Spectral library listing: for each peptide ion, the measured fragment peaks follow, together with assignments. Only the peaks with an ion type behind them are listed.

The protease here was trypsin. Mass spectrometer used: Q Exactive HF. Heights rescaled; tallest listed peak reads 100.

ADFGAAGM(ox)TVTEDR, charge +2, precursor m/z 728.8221
{120.0811, 100} Imm-F / {159.0767, 7} a2+ / {175.1190, 82} y1+ / {200.1028, 8} internal GAA / {276.1340, 25} internal FGA /
{290.1453, 7} y2+ / {320.1247, 9} internal DFG / {373.1476, 7} b4-H2O+ / {391.1616, 28} b4+ / {434.2018, 7} y7++ /
{462.1949, 9} b5+ / {520.2346, 20} y4+ / {619.3004, 8} y5+ / {720.3521, 24} y6+ / {860.4078, 63} y8-CH4SO+ /
{924.4078, 30} y8+ / {931.4490, 48} y9-CH4SO+ / {995.4412, 30} y9+ / {1002.4805, 11} y10-CH4SO+ / {1059.5024, 25} y11-CH4SO+ /
{1123.4993, 10} y11+
Assignment confidence: 99%

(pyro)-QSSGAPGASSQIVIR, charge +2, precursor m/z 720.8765
{127.0860, 23} internal PG-CO / {155.0813, 25} internal PG / {169.0974, 7} internal AP / {175.1186, 12} y1+ / {226.1172, 13} internal GAP /
{268.0921, 8} b3-H2O+ / {288.2002, 7} y2+ / {325.1140, 40} b4-H2O+ / {343.1231, 47} b4+ / {500.3524, 9} y4+ /
{514.2985, 40} y10++ / {715.4473, 10} y6+ / {802.4775, 40} y7+ / {873.5038, 9} y8+ / {930.5490, 40} y9+ /
{1027.5902, 100} y10+
Assignment confidence: 99%

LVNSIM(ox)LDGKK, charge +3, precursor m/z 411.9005
{86.0969, 100} Imm-L/I / {87.0559, 6} Imm-N / {88.0397, 4} Imm-D / {129.1024, 26} y1-H2O+ / {130.0865, 12} y1-NH3+ /
{147.1126, 18} y1+ / {185.1647, 48} a2+ / {213.1596, 8} b2+ / {283.1385, 5} internal VNS-H2O / {297.1548, 3} internal NSI-H2O /
{301.1482, 6} internal VNS / {315.1644, 4} internal NSI / {332.2289, 11} y3+ / {396.2220, 4} b4-H2O+ / {447.2563, 8} y4+ /
{454.2489, 3} y8++ / {560.3426, 9} y5+ / {643.3763, 15} y6-CH4SO+ / {707.3731, 14} y6+ / {756.4618, 7} y7-CH4SO+ /
{820.4586, 4} y7+ / {907.4908, 3} y8+
Assignment confidence: 99%

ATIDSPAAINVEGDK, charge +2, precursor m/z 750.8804
{129.1018, 56} y1-H2O+ / {130.0854, 12} y1-NH3+ / {145.0973, 21} a2+ / {147.1123, 24} y1+ / {155.0813, 17} b2-H2O+ /
{173.0916, 47} b2+ / {240.1324, 47} internal PAA / {268.1643, 37} b3-H2O+ / {298.1383, 16} internal IDS-H2O / {300.1168, 15} internal DSP /
{316.1472, 13} internal IDS / {319.1592, 41} y3+ / {330.1665, 14} internal TID / {448.2037, 10} y4+ / {467.2599, 13} internal PAAIN /
{661.3168, 43} y6+ / {774.3943, 24} y7+ / {845.4398, 33} y8+ / {916.4719, 20} y9+ / {1013.5267, 100} y10+ /
{1100.5505, 13} y11+ / {1215.5742, 25} y12+
Assignment confidence: 99%